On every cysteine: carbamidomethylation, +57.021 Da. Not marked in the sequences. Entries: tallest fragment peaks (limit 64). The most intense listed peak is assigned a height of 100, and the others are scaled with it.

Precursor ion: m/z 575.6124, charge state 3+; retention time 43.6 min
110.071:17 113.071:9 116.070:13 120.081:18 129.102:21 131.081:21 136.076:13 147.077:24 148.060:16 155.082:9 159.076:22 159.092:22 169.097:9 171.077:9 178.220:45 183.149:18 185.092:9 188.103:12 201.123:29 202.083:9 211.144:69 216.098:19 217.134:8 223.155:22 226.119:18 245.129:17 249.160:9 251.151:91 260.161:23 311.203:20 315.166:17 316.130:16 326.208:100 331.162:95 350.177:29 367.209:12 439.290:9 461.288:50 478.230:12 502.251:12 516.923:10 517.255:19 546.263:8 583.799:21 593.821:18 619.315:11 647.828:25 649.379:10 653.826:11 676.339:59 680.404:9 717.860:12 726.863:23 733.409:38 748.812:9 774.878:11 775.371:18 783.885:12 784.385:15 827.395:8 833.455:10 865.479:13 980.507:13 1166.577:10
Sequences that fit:
#1 ASNTGGAWDNAKKYIE	0.99
Calculated mass: 1723.8166 Da | Intensity explained: 29% | Backbone bonds with an ion: 11 of 15 | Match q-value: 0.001 | Observed mass: 1723.815 Da | Residues whose order the peaks leave open: N10-A11, K12-I15
Annotated peaks: 676.339 is y(12)^2+; 647.828 is y(11)^2+; 726.863 is y(13)^2+; 159.076 is b(2); 159.092 is immonium W; 583.799 is y(9)^2+; 131.081 is a(2); 216.098 is internal TGG; 775.371 is y(14)-NH3^2+; 245.129 is a(3); 148.060 is y(1); 784.385 is y(14)^2+ isotope; 980.507 is y(8); 136.076 is immonium Y; 865.479 is y(7); 717.860 is y(13)-H2O^2+; 367.209 is y(6)-H2O^2+; 783.885 is y(14)^2+; 774.878 is y(14)-H2O^2+; 619.315 is y(10)^2+; 1166.577 is y(9); 680.404 is y(5); 827.395 is y(15)^2+

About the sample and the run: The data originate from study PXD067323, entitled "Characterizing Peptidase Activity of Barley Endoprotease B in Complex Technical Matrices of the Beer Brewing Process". Species listed for the study: Hordeum vulgare subsp. vulgare and Komagataella phaffii. Barley, malt, wort and beer extracts buffer-exchanged (10 kDa), incubated with r-HvEPB or water (42 °C, 24 h), heat-inactivated; <10 kDa peptidome permeate collected, dried; LC-MS/MS on Orbitrap Fusion Lumos. Note that the peptides were measured with no protease digestion. MS2 spectra: HCD, acquired on Orbitrap Fusion Lumos.